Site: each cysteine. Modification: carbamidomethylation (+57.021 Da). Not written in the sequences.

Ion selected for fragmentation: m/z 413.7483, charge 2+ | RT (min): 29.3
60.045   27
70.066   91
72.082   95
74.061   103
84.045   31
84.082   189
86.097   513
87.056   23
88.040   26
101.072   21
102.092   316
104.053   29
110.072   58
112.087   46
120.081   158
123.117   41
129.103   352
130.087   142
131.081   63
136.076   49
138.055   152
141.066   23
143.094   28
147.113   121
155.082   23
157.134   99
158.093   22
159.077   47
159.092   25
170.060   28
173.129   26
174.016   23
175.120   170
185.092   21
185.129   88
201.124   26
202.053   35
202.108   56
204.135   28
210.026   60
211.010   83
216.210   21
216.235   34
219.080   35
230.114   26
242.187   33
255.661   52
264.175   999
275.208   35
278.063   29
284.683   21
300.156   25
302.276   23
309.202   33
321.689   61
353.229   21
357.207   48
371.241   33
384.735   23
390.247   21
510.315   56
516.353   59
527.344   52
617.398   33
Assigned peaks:
175.120 y1 +R
371.241 y3 +VP
527.344 y4 +R
264.175 y4++
321.689 y5++ +D
185.129 b2 +AL
300.156 b3 +D
158.093 y1-NH3
353.229 y3-H2O
510.315 y4-NH3
255.661 y4-NH3++
157.134 a2
70.066 imm(P)
72.082 imm(V)
86.097 imm(L/I)
88.040 imm(D)
112.087 imm(R-NH3)
Best hit: ALDRVPR 0.70
Neutral mass: 825.482 Da

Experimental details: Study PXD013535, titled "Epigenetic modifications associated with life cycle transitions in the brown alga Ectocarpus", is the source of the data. The origin of the sample is Ectocarpus siliculosus. Sample details: strain: Ec32; material: histones from isolated nuclei; extract: acid-extracted histones, SDS-PAGE gel band, protease digest. Enzyme used for proteolysis: trypsin. The spectra come from Q Exactive HF-X, and fragmentation was by HCD.